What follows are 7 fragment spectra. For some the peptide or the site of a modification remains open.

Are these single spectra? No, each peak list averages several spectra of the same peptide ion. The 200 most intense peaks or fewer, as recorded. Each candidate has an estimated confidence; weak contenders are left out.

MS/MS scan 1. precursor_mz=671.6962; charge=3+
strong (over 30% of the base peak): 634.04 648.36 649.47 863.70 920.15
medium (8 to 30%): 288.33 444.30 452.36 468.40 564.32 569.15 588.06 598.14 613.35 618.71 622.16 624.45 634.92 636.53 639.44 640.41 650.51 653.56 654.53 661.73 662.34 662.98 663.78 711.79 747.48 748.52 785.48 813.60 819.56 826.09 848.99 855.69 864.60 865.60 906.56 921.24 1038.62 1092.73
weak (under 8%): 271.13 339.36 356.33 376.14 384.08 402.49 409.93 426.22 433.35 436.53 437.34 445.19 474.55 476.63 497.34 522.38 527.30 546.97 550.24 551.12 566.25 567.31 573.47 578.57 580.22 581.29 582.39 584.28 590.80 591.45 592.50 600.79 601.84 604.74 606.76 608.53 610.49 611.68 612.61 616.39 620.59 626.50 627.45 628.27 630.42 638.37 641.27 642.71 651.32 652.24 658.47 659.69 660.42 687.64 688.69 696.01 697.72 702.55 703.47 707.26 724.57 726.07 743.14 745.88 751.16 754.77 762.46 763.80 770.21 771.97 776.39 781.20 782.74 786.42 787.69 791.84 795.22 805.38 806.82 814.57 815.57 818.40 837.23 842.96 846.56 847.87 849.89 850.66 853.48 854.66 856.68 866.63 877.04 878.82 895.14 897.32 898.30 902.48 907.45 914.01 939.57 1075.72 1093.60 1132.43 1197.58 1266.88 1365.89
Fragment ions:
634.04  b9++
920.15  b15++
863.70  b14++
648.36  y6
785.48  b12++
747.48  y7
288.33  y2
444.30  y4
452.36  b1
624.45  y12++
591.45  y5
1365.89  b10
Suggested sequence: (+304.21)-FVQSVSDQAVGM(+15.99)GVIR
Certainty: fairly confident, 90%
Next best: nothing close
PTMs: an iTRAQ 8-plex tag on the N-terminus and oxidation on M12
Molecular formula: C80[13C]7H145N24[15N]O27S
Intensity explained: 30%
Protein match: Signal recognition particle subunit SRP54, chloroplastic (FFC, P37107)

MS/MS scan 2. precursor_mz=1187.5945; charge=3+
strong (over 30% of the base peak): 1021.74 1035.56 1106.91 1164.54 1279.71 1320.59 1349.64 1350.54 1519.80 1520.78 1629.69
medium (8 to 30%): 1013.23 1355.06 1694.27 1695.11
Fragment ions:
1629.69  b23++
1021.74  b11++
1106.91  b13++
1320.59  b17++
1035.56  y9
1349.64  y12
1519.80  y14
1350.54  y12 M+1
1164.54  y10
1520.78  y14 M+1
1694.27  b24++
1355.06  b18-H2O++
Suggested sequence: (+304.21)-WQNK(+304.21)PIEFFNEGLANELSQDGAC(+57.02)ER
Certainty: fairly confident, 90%
Next best: nothing close
PTMs: an iTRAQ 8-plex tag on the N-terminus, an iTRAQ 8-plex tag on K4 and carbamidomethylation on C23
Molecular formula: C142[13C]14H238N42[15N]2O49S
Intensity explained: 91%
Protein match: Protein POST-ILLUMINATION CHLOROPHYLL FLUORESCENCE INCREASE, chloroplastic (PIFI, Q9LVZ5)

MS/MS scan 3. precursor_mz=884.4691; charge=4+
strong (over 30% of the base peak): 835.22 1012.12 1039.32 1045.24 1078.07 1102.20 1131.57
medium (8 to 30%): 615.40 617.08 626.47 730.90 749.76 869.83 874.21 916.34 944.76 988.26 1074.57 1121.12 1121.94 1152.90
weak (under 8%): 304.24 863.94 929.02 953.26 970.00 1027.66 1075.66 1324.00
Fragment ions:
1131.57  y10
730.90  y13++
916.34  b11++
749.76  b8++
1074.57  y9
626.47  b6++
615.40  y5
617.08  y11++
304.24  y2
1075.66  y9 M+1
1324.00  b19++
Suggested sequence: (+304.21)-K(+304.21)TTQALVFGIYDEPMTGGQC(+57.02)NLVVER
Certainty: fairly confident, 90%
Next best: nothing close
PTMs: an iTRAQ 8-plex tag on the N-terminus, an iTRAQ 8-plex tag on K1 and carbamidomethylation on C20
Molecular formula: C141[13C]14H252N40[15N]2O47S2
Intensity explained: 24%
Protein match: Profilin-2 (PRF2, Q42418)

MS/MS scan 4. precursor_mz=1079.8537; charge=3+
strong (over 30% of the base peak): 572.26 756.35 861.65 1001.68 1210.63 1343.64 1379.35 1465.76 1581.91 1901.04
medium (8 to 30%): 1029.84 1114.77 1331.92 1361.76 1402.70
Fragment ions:
1465.76  b11
572.26  y4
756.35  y6
Suggested sequence: (+304.21)-GGLTINPDFFVDFGDEPDGPSLAHEMR
Certainty: tentative, 60%
Next best: something unlisted (tentative, 40%)

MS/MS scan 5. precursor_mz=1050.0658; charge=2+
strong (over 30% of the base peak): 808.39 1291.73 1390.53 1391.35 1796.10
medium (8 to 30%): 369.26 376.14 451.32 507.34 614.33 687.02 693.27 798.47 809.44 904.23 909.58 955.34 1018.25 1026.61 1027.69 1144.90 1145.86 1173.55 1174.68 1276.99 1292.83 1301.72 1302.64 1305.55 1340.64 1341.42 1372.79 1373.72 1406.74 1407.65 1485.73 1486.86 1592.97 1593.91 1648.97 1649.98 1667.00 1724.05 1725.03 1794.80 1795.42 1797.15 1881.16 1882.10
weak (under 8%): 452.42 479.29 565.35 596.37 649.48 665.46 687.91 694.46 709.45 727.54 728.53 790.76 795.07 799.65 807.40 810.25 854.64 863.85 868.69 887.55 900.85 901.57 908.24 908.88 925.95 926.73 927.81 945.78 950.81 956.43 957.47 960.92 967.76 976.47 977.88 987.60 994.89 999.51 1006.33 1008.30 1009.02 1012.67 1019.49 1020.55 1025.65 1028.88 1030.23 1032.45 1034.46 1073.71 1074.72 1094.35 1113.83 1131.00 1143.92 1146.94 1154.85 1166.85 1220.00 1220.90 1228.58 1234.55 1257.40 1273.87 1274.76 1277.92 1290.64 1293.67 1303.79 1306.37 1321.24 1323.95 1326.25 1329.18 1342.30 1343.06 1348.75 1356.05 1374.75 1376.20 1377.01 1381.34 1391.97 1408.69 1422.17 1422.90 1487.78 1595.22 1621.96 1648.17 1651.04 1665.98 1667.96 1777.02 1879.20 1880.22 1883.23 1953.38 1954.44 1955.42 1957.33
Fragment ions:
808.39  b4
1291.73  y8
1292.83  y8 M+1
1026.61  b6
1485.73  b10
614.33  y2
1372.79  b9
451.32  y1
1486.86  b10 M+1
1648.97  b11
809.44  b4 M+1
1373.72  b9 M+1
1301.72  b8
798.47  y4
1027.69  b6 M+1
955.34  b5
1173.55  b7
1302.64  b8 M+1
376.14  b1
507.34  b2
1406.74  y9
1174.68  b7 M+1
693.27  b3
1407.65  y9 M+1
1724.05  y11
1144.90  y7
909.58  y5-NH3
1725.03  y11 M+1
1145.86  y7 M+1
1592.97  y10
956.43  b5 M+1
727.54  y3
926.73  y5
1073.71  y6
452.42  y1 M+1
665.46  a3
596.37  y2-H2O
1074.72  y6 M+1
799.65  y4 M+1
927.81  y5 M+1
479.29  a2
694.46  b3 M+1
1274.76  y8-NH3
728.53  y3 M+1
709.45  y3-H2O
Suggested sequence: (+304.21)-AMWDFAFQALYK(+304.21)
Certainty: confident, 99%
Next best: nothing close
PTMs: an iTRAQ 8-plex tag on the N-terminus and an iTRAQ 8-plex tag on K12
Molecular formula: C87[13C]14H147N21[15N]2O23S
Intensity explained: 43%

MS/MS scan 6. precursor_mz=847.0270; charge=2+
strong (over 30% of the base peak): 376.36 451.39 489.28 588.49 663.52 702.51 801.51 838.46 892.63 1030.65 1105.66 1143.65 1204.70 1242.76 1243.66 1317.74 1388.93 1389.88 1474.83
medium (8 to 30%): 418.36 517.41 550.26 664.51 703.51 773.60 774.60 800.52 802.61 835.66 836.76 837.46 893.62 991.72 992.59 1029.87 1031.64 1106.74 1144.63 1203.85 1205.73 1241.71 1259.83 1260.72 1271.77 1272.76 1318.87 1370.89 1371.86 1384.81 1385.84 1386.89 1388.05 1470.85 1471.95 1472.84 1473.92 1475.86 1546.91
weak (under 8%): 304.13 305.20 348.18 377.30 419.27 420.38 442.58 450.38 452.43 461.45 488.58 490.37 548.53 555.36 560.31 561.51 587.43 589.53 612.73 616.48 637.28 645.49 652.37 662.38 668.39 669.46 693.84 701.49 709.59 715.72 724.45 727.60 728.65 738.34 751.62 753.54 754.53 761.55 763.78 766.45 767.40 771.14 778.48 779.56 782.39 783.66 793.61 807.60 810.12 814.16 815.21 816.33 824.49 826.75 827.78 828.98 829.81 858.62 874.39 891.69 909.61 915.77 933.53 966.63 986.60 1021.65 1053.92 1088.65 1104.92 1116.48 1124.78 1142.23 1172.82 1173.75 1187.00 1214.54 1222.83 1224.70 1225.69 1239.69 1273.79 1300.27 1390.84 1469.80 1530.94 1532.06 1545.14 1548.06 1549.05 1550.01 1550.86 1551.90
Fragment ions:
451.39  y1
1030.65  b8
801.51  b5
663.52  y3
892.63  y6
1242.76  b10
376.36  b1
1204.70  y9
1105.66  y8
489.28  b2
588.49  b3
1317.74  y10
1143.65  b9
838.46  prec-H2O++
702.51  b4
1243.66  b10 M+1
1031.64  b8 M+1
835.66  y5
1205.73  y9 M+1
1318.87  y10 M+1
1106.74  y8 M+1
802.61  b5 M+1
991.72  y7
1144.63  b9 M+1
893.62  y6 M+1
703.51  b4 M+1
418.36  y5++
664.51  y3 M+1
773.60  a5
992.59  y7 M+1
452.43  y1 M+1
490.37  b2 M+1
589.53  b3 M+1
1088.65  y8-NH3
461.45  a2
377.30  b1 M+1
1224.70  b10-H2O
778.48  y4
761.55  y4-NH3
858.62  b6
645.49  y3-H2O
Suggested sequence: (+304.21)-AIVNVGGDLVK(+304.21)
Certainty: confident, 99%
Next best: nothing close
PTMs: an iTRAQ 8-plex tag on the N-terminus and an iTRAQ 8-plex tag on K11
Molecular formula: C62[13C]14H133N19[15N]2O21
Intensity explained: 55%

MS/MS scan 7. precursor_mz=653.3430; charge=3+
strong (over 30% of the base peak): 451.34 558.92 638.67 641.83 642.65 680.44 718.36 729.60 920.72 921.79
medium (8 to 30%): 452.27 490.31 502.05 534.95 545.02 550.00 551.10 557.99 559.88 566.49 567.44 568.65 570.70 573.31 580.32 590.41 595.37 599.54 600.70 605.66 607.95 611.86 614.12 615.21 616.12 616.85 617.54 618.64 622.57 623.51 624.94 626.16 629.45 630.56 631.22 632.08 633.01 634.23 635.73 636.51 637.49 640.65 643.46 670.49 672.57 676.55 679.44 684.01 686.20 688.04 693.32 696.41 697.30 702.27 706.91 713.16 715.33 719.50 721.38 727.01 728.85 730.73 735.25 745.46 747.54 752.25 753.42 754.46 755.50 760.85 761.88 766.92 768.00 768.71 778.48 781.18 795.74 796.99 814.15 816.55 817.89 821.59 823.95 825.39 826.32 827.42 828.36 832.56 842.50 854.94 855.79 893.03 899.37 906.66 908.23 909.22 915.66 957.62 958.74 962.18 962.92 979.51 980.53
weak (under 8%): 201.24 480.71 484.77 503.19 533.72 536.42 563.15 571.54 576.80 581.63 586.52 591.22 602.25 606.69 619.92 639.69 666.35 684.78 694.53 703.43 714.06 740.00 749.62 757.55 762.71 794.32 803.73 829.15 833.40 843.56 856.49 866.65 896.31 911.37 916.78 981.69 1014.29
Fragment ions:
718.36  b4
558.92  b7++
842.50  y7
979.51  y8 or b6
719.50  b4 M+1
672.57  b9++
728.85  b10++
590.41  b3
843.56  y7 M+1
Suggested sequence: (+304.21)-NNGQNFHINLPTER
Certainty: confident, 98%
Next best: nothing close
PTMs: an iTRAQ 8-plex tag on the N-terminus
Molecular formula: C77[13C]7H132N27[15N]O26
Intensity explained: 9%
Protein match: Alpha-glucan water dikinase 1, chloroplastic (GWD1, Q9SAC6)

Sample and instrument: The sample material stems from Arabidopsis thaliana. Acquired with CID fragmentation. The fragment scans are low resolution (about ±0.5 m/z).